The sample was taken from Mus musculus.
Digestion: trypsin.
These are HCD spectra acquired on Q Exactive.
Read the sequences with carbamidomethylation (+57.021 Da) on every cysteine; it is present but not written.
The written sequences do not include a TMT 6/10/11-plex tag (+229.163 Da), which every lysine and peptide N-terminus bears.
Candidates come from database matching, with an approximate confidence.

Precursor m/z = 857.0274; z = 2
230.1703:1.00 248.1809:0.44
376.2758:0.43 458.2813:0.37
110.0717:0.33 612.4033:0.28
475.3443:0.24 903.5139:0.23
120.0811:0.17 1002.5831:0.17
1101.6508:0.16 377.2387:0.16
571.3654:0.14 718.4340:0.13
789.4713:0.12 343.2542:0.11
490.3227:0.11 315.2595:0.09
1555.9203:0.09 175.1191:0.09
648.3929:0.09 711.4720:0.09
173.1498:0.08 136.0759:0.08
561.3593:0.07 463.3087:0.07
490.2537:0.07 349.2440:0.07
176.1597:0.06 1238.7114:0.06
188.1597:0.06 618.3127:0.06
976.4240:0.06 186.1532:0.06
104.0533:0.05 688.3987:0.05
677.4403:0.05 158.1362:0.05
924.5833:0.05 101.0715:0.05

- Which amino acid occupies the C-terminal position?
  Lysine (K).

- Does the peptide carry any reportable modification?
  None to report.

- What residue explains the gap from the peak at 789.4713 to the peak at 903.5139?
  Subtraction gives 114.0426, which matches the residue mass of asparagine (N) (114.0429).

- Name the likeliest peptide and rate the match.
  LDLFANVVHVK
How sure: 99%

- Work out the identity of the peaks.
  {"230.1703": "cleaved tag", "376.2758": "y1", "458.2813": "b2", "110.0717": "Imm-H", "612.4033": "y3", "475.3443": "y2", "903.5139": "b6", "120.0811": "Imm-F", "1002.5831": "b7", "1101.6508": "b8", "571.3654": "b3", "718.4340": "b4", "789.4713": "b5", "343.2542": "b1", "315.2595": "a1", "711.4720": "y4", "1238.7114": "b9", "924.5833": "y6"}

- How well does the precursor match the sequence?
  The calculated m/z is 857.0268, so the error is +0.7 ppm.